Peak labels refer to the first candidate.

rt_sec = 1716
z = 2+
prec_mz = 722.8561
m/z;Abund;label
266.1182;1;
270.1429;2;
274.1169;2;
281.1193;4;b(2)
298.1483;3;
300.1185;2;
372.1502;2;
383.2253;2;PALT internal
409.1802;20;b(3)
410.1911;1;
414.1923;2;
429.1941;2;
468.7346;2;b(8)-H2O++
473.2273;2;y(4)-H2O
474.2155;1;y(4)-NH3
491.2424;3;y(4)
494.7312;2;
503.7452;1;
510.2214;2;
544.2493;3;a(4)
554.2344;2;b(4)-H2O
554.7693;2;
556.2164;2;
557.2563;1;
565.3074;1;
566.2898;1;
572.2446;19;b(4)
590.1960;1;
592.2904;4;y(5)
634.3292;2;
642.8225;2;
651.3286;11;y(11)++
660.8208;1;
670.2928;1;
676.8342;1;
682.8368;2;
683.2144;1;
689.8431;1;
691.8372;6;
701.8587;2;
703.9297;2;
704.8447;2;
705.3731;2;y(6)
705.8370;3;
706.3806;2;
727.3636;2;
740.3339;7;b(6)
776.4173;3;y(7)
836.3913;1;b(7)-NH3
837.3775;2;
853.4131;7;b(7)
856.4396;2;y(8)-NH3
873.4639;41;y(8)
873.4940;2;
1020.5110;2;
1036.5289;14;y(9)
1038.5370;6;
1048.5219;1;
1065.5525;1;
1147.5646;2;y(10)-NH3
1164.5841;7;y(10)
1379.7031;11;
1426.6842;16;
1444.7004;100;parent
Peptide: [Acetyl]-THQYPALTSEQK 99%
Modifications: acetylation on the N-terminus | Formula: C63H97N17O22 | Monoisotopic mass: 1443.6994 Da | Mass error: -1.2 ppm | Share of listed intensity explained: 72% | Cleavages seen: 8 of 11 | Protein: Fructose-bisphosphate aldolase (LOC122133997, A0A8C1S7V5) | Protein positions: 2-13 | Measured neutral mass: 1443.698 Da | Order taken from the database: S9-K12

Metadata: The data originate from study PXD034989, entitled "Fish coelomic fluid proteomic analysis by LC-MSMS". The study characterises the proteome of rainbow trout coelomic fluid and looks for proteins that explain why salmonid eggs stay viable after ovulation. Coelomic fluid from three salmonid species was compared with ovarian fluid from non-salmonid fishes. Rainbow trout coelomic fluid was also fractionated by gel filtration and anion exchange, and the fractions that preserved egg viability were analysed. Protease: trypsin. Note that the instrument was timsTOF Pro.